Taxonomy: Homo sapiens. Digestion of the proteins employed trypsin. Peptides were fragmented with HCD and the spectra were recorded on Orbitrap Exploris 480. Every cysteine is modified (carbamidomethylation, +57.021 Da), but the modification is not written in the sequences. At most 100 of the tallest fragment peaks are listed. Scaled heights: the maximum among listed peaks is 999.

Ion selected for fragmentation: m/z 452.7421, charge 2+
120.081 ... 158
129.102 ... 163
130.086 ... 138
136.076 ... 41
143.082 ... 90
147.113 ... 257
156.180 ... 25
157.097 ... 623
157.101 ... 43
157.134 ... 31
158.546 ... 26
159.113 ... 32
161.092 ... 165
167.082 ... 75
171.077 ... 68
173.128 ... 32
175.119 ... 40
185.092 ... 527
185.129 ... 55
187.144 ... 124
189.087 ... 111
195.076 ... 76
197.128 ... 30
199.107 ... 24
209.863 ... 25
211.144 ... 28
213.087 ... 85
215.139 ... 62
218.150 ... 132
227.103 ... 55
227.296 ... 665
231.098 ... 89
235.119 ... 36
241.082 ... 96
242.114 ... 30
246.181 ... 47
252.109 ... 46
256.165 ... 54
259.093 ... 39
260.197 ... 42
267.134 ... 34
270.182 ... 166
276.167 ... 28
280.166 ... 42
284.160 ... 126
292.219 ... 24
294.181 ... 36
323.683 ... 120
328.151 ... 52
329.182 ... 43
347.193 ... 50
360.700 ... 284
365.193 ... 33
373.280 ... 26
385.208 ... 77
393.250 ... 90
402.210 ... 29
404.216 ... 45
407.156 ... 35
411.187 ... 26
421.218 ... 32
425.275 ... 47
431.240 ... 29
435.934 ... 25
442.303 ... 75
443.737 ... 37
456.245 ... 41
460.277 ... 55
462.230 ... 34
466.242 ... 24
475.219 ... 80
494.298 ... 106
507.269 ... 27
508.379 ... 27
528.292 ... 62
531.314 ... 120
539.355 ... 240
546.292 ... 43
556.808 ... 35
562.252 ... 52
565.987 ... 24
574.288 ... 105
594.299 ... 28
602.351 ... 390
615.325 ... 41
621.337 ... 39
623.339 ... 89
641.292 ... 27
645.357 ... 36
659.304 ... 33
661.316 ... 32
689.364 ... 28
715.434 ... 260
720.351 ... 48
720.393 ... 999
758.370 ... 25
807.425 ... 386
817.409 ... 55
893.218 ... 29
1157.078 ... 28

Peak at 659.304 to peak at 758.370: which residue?
A gap of 99.066 fits valine (V), residue mass 99.068.

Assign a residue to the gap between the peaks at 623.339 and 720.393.
With a residue mass of 97.053, proline (P) matches the gap of 97.054.

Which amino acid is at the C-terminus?
Residue: lysine (K).

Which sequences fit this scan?
PSPETFVK
Conf.: very strong

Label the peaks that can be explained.
147.11 y1, 246.18 y2, 393.25 y3, 494.30 y4, 623.34 y5, 720.39 y6, 360.70 y6 2+, 807.43 y7, 404.22 y7 2+, 185.09 b2, 411.19 b4, 659.30 b6, 758.37 b7, 129.10 y1-H2O, 130.09 y1-NH3, 167.08 b2-H2O, 641.29 b6-H2O, 157.10 a2, 443.74 parent-H2O 2+, 199.11 internal-PE-CO, 213.09 internal-ET-H2O, 227.10 internal-PE, 231.10 internal-ET, 328.15 internal-PET, 475.22 internal-PETF, 574.29 internal-PETFV, 120.08 immonium F

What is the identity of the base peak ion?
Identity of m/z 720.393: y6 - the last 6 residues (PETFVK), charge 1+.

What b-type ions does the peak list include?
b2, b4, b6 and b7.